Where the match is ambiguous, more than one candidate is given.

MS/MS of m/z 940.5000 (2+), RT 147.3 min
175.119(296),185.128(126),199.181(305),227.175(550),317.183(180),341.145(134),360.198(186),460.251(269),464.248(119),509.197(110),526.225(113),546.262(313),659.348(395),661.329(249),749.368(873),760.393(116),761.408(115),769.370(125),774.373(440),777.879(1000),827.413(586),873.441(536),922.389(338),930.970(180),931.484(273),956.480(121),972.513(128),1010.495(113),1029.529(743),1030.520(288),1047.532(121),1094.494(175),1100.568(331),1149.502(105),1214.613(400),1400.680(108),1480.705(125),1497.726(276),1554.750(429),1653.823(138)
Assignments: {"175.119": "y1", "360.198": "y3", "546.262": "y5", "659.348": "y6", "774.373": "y7", "873.441": "y8", "972.513": "y9", "1029.529": "y10", "1100.568": "y11", "1214.613": "y12", "1400.680": "y14", "1497.726": "y15", "749.368": "y15^2", "1554.750": "y16", "777.879": "y16^2", "1653.823": "y17", "827.413": "y17^2", "227.175": "b2", "1480.705": "y15-17", "769.370": "y16-17^2", "199.181": "a2", "931.484": "prec-18^2", "341.145": "internal GPGE", "526.225": "internal PGENAG"}
Putative peptide: ILVGPGENAGVVDLGEGQR
Probability: 0.99
Calculated monoisotopic mass: 1878.9799 Da; Bond coverage: 14 of 18; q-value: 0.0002; Measured neutral mass: 1878.985 Da

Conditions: The proteins were cleaved with trypsin. Measured on Q Exactive (HCD).